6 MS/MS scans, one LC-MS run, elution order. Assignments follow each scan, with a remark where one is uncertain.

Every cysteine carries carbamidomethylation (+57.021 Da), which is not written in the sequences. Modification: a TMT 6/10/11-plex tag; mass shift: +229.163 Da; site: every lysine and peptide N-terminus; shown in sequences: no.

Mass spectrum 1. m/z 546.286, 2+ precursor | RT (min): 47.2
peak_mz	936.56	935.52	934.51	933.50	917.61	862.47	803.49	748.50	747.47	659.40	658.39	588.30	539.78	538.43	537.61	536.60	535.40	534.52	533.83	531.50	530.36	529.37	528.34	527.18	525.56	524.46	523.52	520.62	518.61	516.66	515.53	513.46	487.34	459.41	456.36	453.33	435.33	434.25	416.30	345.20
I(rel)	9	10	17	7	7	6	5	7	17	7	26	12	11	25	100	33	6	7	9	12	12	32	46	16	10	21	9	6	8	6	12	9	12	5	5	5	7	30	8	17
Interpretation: DAATTNNR
Est. probability: 0.99
Other contenders: none close
Peak assignments: 345.20 [b_1] | 416.30 [b_2] | 459.41 [a_3] | 487.34 [b_3] | 537.61 [p-H2O++] | 588.30 [b_4] | 658.39 [y_6-H2O] | 747.47 [y_7] | 748.50 [y_7 isotope] | 803.49 [b_6] | 917.61 [b_7]

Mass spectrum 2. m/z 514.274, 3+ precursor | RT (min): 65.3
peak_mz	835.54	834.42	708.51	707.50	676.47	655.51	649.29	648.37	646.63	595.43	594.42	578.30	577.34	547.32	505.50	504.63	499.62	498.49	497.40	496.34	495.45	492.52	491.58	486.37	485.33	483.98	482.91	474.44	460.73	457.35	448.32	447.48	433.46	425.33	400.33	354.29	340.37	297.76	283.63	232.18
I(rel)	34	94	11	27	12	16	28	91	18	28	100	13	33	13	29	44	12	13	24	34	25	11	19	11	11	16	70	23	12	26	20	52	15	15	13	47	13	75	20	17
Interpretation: LGGHIWAESEGR
Est. probability: 0.99
Other contenders: none close
Peak assignments: 232.18 [y_2] | 297.76 [b_4++] | 354.29 [b_5++] | 400.33 [b_2] | 447.48 [b_6++] | 448.32 [y_4] | 457.35 [b_3] | 474.44 [y_8++] | 482.91 [b_7++] | 547.32 [b_8++] | 577.34 [y_5] | 578.30 [y_5 isotope] | 594.42 [b_4] | 595.43 [b_4 isotope] | 646.63 [b_10-H2O++] | 648.37 [y_6] | 649.29 [y_6 isotope] | 655.51 [b_10++] | 707.50 [b_5] | 708.51 [b_5 isotope] | 834.42 [y_7] | 835.54 [y_7 isotope]

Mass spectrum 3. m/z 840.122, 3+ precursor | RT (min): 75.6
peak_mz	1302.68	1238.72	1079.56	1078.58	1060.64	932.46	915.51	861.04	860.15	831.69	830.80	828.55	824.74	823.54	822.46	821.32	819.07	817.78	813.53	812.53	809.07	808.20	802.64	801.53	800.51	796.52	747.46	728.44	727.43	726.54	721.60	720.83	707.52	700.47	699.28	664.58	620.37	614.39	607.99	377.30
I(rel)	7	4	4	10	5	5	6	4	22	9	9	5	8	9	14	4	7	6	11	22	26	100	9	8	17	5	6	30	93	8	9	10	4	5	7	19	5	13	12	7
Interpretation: CLGGHFQGQLIYDPEVVK
Est. probability: 0.90
Other contenders: none close
Peak assignments: 607.99 [b_9++] | 664.58 [b_10++] | 720.83 [b_11++] | 800.51 [y_5] | 801.53 [y_5 isotope] | 802.64 [b_12++] | 860.15 [b_13++] | 915.51 [y_6] | 1060.64 [y_7-H2O] | 1078.58 [y_7] | 1079.56 [y_7 isotope]

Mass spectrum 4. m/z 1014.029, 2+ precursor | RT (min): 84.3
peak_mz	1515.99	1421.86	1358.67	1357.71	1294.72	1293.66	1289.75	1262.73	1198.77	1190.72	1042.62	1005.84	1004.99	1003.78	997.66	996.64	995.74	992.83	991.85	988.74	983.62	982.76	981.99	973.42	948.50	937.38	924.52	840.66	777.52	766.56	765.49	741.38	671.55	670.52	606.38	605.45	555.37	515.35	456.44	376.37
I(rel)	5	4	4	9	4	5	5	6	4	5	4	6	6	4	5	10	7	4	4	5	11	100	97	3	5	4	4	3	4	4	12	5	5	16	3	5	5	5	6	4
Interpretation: LLVDCM(ox)LGDQTLFTR
Est. probability: 0.90
Other contenders: none close
Peak assignments: 456.44 [b_2] | 555.37 [b_3] | 670.52 [b_4] | 671.55 [b_4 isotope] | 765.49 [y_6] | 766.56 [y_6 isotope] | 1262.73 [b_9] | 1357.71 [y_11] | 1358.67 [y_11 isotope]

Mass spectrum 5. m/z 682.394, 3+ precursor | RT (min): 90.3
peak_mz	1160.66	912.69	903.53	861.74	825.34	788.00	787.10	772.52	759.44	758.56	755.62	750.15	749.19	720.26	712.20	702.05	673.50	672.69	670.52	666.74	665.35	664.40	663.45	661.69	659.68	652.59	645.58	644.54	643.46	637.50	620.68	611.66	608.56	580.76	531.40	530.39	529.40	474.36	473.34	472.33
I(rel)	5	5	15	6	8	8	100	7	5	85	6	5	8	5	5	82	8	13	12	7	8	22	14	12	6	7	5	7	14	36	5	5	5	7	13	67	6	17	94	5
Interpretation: FVEQAVEQLELGPK
Est. probability: 0.90
Other contenders: none close
Peak assignments: 473.34 [y_2] | 474.36 [y_2 isotope] | 530.39 [y_3] | 531.40 [y_3 isotope] | 580.76 [b_8++] | 637.50 [b_9++] | 643.46 [y_4] | 644.54 [y_4 isotope] | 702.05 [b_10++] | 758.56 [b_11++] | 772.52 [y_5] | 787.10 [b_12++] | 903.53 [b_6] | 1160.66 [b_8]

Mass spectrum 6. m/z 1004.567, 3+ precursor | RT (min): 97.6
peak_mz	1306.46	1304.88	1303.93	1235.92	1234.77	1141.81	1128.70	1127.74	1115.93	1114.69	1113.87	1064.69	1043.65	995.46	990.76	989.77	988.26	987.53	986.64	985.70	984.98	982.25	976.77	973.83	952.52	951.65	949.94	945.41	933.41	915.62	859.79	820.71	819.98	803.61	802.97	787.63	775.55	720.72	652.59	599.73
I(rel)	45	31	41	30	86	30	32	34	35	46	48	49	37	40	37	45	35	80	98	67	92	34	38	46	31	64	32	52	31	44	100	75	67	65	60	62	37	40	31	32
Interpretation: GILISETALAQLQAMQAQQGTDLLLR
Est. probability: 0.60
Other contenders: something else 0.40
Peak assignments: 787.63 [y_7] | 819.98 [b_14++] | 915.62 [y_8] | 949.94 [b_16++] | 984.98 [b_17++] | 1043.65 [y_9] | 1127.74 [b_9] | 1141.81 [b_20++] | 1306.46 [b_23++]

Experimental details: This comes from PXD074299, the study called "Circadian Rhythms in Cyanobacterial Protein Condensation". The biological material was derived from Synechococcus elongatus PCC 7942 = FACHB-805. The sample was digested using trypsin. The spectra come from Orbitrap Fusion Lumos, and fragmentation was by CID. Fragment masses are of low resolution, good to about 0.5 m/z.